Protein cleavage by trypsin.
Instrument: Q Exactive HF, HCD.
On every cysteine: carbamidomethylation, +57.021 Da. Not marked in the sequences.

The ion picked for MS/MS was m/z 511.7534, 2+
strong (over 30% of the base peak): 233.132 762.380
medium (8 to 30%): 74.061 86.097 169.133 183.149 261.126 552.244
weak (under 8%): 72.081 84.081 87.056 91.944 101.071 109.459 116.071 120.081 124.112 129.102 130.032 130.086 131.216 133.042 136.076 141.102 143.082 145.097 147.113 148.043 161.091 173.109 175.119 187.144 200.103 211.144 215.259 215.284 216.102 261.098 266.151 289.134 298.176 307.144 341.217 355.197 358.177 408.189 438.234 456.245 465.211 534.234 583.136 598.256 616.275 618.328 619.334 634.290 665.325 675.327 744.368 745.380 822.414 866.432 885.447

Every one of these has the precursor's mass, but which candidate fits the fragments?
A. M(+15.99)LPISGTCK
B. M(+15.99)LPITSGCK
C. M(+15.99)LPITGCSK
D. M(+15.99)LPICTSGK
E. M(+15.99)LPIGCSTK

Answer: A, M(+15.99)LPISGTCK. The b and y ion matches total 10 for A, 8 for B, 7 for C, 7 for D and 7 for E.

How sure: very high, 99%
Identified fragments: 74.061: T immonium, 84.081: K-NH3 immonium, 86.097: L/I immonium, 129.102: y1-H2O, 130.086: y1-NH3, 133.042: C(cam) immonium, 147.113: y1, 183.149: int(LP-CO), 211.144: int(LP), 233.132: a2, 261.126: b2, 289.134: y2-H2O, 298.176: int(PIS), 307.144: y2, 355.197: int(PISG), 358.177: b3, 408.189: y3, 438.234: y8++, 456.245: int(PISGT), 465.211: y4, 534.234: y5-H2O, 552.244: y5, 616.275: int(PISGTC), 665.325: y6, 744.368: y7-H2O, 762.380: y7